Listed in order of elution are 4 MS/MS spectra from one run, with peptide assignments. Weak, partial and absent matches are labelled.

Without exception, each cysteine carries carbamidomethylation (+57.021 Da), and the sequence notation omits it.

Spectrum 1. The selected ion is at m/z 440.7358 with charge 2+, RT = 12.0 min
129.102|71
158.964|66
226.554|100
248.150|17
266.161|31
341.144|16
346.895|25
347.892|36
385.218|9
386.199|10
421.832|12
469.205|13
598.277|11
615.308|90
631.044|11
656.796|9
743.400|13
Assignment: HKPDQQK, probability 70%; alternatively none of these, probability 30%
Matched peaks:
y5 615.31
y6 743.40
b2 266.16
y1-H2O 129.10
y3-H2O 385.22
y3-NH3 386.20
y5-NH3 598.28
b2-H2O 248.15
internal PDQ 341.14
internal PDQQ 469.21

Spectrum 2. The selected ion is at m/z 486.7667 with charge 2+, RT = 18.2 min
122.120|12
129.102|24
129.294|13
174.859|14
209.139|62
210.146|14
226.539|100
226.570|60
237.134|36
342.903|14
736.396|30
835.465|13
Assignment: HVDISVRF, probability 75%; alternatively none of these, probability 25%
Matched peaks:
y6 736.40
y7 835.47
b2 237.13
a2 209.14

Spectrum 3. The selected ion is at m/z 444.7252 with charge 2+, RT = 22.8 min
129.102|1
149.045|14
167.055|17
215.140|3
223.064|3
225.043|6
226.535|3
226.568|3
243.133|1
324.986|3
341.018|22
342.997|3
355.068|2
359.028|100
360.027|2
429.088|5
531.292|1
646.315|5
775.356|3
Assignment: LEDELNR, probability 80%; alternatively none of these, probability 20%
Matched peaks:
y4 531.29
y5 646.32
y6 775.36
b2 243.13
a2 215.14

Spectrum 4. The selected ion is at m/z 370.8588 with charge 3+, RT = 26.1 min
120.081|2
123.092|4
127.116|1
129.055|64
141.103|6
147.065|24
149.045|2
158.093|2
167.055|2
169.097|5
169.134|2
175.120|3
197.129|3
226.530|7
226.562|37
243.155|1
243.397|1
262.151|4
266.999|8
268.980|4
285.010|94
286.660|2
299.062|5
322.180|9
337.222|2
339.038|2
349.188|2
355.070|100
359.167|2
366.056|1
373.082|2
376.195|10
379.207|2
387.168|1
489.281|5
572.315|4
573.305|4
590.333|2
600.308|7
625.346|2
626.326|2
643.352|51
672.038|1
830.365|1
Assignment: unassigned

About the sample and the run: Protein cleavage by trypsin. Acquired on Orbitrap Exploris 480.